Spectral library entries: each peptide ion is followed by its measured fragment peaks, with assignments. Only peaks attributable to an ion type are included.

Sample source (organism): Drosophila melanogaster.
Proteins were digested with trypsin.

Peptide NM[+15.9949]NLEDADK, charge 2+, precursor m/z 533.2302
804.384 → 96 y7
787.356 → 30 y7-NH3
690.341 → 81 y6
577.254 → 88 y5
559.244 → 32 y5-H2O
448.210 → 100 y4
333.180 → 54 y3
262.143 → 55 y2
262.089 → 56 b2
245.062 → 29 b2-NH3
198.090 → 38 b2-CH4SO
147.115 → 62 y1
130.088 → 35 y1-NH3
129.103 → 72 y1-H2O
Reliability: confident

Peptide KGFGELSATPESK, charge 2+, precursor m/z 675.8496
1222.610 → 47 y12
1117.571 → 30 b11
1018.519 → 30 y10
891.465 → 59 b9
873.457 → 21 b9-H2O
719.371 → 25 b7
666.843 → 18 p-H2O^2
632.345 → 23 b6
460.247 → 80 y4
442.237 → 18 y4-H2O
234.148 → 100 y2
216.137 → 17 y2-H2O
147.114 → 39 y1
130.088 → 31 y1-NH3
129.104 → 81 y1-H2O
Reliability: confident

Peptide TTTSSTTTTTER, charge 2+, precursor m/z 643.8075
1084.514 → 100 y10
983.473 → 90 y9
896.435 → 77 y8
809.402 → 50 y7
708.354 → 46 y6
607.308 → 22 y5
506.259 → 17 y4
286.142 → 21 b3-H2O
203.103 → 43 b2
185.092 → 27 b2-H2O
175.121 → 35 y1
175.107 → 32 a2
158.094 → 11 y1-NH3
Reliability: confident

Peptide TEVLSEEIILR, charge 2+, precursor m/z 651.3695
1071.644 → 33 y9
972.576 → 60 y8
859.492 → 81 y7
841.474 → 3 y7-H2O
772.459 → 14 y6
643.418 → 13 y5
514.374 → 10 y4
459.213 → 6 int LSEE
401.289 → 6 y3
346.128 → 5 int SEE
330.168 → 32 b3
312.156 → 3 b3-H2O
288.205 → 5 y2
259.093 → 5 int EE
231.099 → 100 b2
229.119 → 4 int EV
213.161 → 4 int VL
203.103 → 40 a2
201.124 → 6 int LS
185.165 → 9 int VL-CO
175.119 → 17 y1
Reliability: confident